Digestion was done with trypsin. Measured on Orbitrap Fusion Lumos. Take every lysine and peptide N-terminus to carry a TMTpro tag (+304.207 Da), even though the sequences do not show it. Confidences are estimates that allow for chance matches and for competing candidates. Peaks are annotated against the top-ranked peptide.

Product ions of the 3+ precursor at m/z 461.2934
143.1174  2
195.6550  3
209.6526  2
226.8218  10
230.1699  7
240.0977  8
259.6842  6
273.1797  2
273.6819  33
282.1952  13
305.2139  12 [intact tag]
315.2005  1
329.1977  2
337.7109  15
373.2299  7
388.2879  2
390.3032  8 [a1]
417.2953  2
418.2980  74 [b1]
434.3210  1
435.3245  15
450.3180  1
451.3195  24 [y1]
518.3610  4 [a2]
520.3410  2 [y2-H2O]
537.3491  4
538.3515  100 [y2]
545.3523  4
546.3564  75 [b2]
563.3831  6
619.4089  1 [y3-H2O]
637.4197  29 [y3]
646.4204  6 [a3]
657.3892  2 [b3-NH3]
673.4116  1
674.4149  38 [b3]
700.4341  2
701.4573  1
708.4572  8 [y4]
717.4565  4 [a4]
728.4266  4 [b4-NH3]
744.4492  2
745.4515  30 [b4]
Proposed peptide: LQQAVSK
P(correct): 0.99
Runners-up: none
Formula: C49[13C]14H110N12[15N]4O17
Explained intensity: 73%
Backbone bonds with an ion: 6 of 6
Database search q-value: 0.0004